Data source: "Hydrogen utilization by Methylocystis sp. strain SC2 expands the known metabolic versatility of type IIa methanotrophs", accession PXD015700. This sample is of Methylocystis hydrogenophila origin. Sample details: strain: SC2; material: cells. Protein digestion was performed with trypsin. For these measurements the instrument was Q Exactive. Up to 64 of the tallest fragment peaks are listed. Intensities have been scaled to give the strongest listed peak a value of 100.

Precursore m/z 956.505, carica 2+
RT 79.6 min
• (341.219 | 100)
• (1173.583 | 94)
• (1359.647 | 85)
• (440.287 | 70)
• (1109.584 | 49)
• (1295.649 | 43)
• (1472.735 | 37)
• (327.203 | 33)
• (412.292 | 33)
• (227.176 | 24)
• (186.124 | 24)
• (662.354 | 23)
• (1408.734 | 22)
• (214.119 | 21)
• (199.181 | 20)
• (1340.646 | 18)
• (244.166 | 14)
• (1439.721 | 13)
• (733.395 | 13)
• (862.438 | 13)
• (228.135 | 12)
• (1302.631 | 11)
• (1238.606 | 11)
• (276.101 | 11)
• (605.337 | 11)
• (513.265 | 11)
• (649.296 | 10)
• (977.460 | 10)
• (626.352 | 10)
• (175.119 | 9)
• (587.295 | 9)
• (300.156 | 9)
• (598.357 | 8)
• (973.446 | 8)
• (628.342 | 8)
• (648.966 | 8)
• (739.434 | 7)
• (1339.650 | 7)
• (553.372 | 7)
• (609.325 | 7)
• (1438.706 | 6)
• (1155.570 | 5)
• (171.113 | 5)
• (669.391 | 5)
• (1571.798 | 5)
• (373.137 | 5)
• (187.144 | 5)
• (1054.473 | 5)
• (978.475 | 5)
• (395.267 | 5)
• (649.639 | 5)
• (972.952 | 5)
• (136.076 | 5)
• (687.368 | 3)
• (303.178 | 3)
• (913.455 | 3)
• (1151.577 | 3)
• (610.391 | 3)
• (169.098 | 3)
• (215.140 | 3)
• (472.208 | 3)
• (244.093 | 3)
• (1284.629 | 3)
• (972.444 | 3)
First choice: IINVIGEPVDEAGPM(+15.99)LTK, 99%
Molecular formula: C84H142N20O28S | Calculated mass: 1911.0023 Da | Intensity explained: 80% | Backbone bonds with an ion: 11 of 17 | Protein match: ATP synthase subunit beta (atpD, A0A3G8M5E6) | Position in protein: 91-108
Ions assigned:
m/z 171.113: int IG
m/z 186.124: int NV-CO
m/z 187.144: int LT-CO
m/z 199.181: a2
m/z 214.119: int NV
m/z 215.140: int LT
m/z 227.176: b2
m/z 228.135: int IN
m/z 300.156: int IGE
m/z 327.203: int INV
m/z 341.219: b3
m/z 373.137: int DEAG
m/z 412.292: a4
m/z 440.287: b4
m/z 553.372: b5
m/z 587.295: y11^2+
m/z 598.357: y6-CH4SO
m/z 605.337: y5
m/z 610.391: b6
m/z 662.354: y6
m/z 669.391: y7-CH4SO
m/z 733.395: y7
m/z 739.434: b7
m/z 862.438: y8
m/z 977.460: y9
m/z 1109.584: y11-CH4SO
m/z 1155.570: y11-H2O
m/z 1173.583: y11
m/z 1295.649: y13-CH4SO
m/z 1302.631: y12
m/z 1359.647: y13
m/z 1408.734: y14-CH4SO
m/z 1472.735: y14
m/z 1571.798: y15